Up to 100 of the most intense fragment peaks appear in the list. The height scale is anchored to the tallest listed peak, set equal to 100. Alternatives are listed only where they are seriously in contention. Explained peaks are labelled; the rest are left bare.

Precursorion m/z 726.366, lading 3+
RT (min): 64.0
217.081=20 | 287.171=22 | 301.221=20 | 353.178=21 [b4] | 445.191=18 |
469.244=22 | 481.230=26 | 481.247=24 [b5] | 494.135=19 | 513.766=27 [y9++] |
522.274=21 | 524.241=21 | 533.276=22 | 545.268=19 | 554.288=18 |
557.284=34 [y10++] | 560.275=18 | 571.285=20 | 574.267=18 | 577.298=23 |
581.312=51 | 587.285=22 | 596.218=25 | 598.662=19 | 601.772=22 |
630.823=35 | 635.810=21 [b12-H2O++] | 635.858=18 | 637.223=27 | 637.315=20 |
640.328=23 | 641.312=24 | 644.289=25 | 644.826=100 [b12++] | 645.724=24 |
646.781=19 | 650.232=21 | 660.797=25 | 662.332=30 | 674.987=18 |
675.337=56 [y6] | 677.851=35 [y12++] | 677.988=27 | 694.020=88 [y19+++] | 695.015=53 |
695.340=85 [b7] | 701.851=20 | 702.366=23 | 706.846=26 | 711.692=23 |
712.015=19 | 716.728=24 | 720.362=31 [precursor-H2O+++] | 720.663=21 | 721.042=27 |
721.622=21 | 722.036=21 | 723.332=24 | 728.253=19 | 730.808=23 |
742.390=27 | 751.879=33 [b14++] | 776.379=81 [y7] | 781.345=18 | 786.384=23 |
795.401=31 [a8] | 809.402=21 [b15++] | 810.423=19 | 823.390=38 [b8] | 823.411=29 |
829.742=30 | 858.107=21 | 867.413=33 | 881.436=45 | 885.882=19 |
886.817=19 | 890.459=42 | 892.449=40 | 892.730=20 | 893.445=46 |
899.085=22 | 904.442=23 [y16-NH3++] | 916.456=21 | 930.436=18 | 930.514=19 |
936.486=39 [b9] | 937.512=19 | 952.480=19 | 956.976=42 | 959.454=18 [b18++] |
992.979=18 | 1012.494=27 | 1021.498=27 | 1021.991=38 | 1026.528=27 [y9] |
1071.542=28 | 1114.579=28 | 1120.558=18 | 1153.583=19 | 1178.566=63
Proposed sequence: PPGTQVDQLQSHLTDDGQLK (near certain, 99%)
PTMs: none; Formula: C92H149N27O34; Share of listed intensity explained: 29%; Backbone bonds with an ion: 13 of 19; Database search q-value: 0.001; Measured neutral mass: 2176.076 Da; Peptide ends: one end was not made by the enzyme; Residues the ladder does not order: P2-T4, V6-D7, D16-Q18, L19-K20

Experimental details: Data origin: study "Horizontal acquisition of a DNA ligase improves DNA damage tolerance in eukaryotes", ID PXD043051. The material is from Adineta vaga. Recorded for this sample: material: whole animal soluble protein extract. Proteolytic enzyme: trypsin. The peptides were measured on timsTOF Pro.